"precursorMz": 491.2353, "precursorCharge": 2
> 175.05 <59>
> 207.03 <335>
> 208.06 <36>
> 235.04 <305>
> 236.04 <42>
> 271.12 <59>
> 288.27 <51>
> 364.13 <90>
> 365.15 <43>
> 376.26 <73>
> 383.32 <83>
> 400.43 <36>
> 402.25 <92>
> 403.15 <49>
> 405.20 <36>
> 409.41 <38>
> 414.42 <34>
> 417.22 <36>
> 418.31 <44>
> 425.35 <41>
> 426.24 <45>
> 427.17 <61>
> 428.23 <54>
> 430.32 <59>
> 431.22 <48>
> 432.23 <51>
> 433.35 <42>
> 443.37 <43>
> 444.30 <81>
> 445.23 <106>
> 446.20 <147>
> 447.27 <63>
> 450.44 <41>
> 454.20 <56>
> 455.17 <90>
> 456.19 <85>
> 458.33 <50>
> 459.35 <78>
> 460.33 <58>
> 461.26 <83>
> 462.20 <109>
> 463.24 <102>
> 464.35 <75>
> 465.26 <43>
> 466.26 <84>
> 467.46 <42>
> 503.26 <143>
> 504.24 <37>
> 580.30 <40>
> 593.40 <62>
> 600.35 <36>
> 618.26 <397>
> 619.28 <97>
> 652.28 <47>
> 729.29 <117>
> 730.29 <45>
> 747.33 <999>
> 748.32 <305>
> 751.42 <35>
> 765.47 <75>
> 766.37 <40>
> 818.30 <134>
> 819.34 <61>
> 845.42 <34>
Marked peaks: 175.05 (y1); 207.03 (a2); 235.04 (b2); 271.12 (y2-NH3); 288.27 (y2); 364.13 (b3); 402.25 (y3); 503.26 (y4); 504.24 (y4 M+1); 580.30 (b5); 600.35 (y5-H2O); 618.26 (y5); 619.28 (y5 M+1); 729.29 (y6-H2O); 747.33 (y6); 748.32 (y6 M+1); 818.30 (y7); 819.34 (y7 M+1)
Candidate: YAEDTNLR
Confidence: near certain
Runners-up: nothing close
Modified residues: none
Error: -0.3 ppm
Matched intensity: 55%
Bonds covered: 7 of 7
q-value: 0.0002
Source protein: Surface glycoprotein (TCDM_04964, V5AZZ1)
Neutral mass: 980.456 Da

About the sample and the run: organism=Trypanosoma cruzi Dm28c. Sample details: strain: Dm28c; genotype: wild type. Digestion protease: trypsin. Measured on LTQ Orbitrap XL ETD. Fragment tolerance: 0.5 m/z.